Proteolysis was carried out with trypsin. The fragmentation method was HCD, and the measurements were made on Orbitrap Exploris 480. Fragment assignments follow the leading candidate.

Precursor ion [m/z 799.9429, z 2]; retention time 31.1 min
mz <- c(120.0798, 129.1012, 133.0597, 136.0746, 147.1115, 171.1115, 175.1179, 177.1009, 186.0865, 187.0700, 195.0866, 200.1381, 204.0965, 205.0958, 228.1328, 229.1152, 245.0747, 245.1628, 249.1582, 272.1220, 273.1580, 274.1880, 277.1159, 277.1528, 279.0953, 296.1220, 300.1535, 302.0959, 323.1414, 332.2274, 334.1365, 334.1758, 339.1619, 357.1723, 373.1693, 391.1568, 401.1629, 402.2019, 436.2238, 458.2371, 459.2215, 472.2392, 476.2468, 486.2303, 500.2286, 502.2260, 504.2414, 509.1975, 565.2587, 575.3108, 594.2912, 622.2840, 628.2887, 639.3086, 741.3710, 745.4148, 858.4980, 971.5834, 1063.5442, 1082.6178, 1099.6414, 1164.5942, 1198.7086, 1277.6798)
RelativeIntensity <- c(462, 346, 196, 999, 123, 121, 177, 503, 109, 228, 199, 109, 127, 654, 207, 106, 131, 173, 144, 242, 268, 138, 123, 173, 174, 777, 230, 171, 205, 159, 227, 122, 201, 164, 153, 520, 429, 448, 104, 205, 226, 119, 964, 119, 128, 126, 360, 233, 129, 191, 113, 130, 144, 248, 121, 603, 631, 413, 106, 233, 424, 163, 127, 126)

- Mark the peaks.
  y1+ +K	147.1115
y3+ +GK	332.2274
y6+ +GAD	575.3108
y8+ +GL	745.4148
y9+ +I	858.4980
y10+ +I	971.5834
y11+ +Q	1099.6414
y12+ +V	1198.7086
b3+ +VGD	272.1220
b4+ +E	401.1629
b5+ +V	500.2286
b6+ +Q	628.2887
b7+ +I	741.3710
y11-NH3+	1082.6178
a2+	129.1012
a4+	373.1693
a5+	472.2392
int(GLG)	228.1328
int(GDE)	302.0959
int(EVQ-H2O)	339.1619
int(EVQ)	357.1723

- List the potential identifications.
  VGDEVQIIGLGADGKK - 99%

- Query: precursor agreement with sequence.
  The error is +2.3 ppm, given a calculated m/z of 799.9410.

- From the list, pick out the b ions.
  b3, b4, b5, b6 and b7.

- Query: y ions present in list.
  y1, y3, y6, y8, y9, y10, y11 and y12.

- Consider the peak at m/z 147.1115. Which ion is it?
  That peak, m/z 147.1115, is y1+: the last residue (K), charge 1+.